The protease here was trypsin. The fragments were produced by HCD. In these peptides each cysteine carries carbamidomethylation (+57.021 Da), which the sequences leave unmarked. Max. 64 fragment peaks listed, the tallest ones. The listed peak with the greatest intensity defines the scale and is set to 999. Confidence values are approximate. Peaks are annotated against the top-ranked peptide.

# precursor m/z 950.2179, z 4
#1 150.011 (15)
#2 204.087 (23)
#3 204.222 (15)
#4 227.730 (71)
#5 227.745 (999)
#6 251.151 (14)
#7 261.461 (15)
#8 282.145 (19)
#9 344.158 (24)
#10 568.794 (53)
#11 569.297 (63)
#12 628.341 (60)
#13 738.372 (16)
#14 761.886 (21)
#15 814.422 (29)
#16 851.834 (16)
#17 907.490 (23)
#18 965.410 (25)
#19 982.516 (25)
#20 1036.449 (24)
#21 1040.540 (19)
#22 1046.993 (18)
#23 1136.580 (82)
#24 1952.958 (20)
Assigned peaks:
- 628.341: y6
- 814.422: y7 +W
- 982.516: y9 +PA
- 1136.580: y11 +PG
- 568.794: y11^2
- 761.886: y15^2
- 965.410: b8
- 1036.449: b9 +A
- 569.297: y11^2+i
First choice: TLYEEAEEASDISQQVANLAISPTTPGPAWPGDALR (0.60)
Observed mass: 3796.842 Da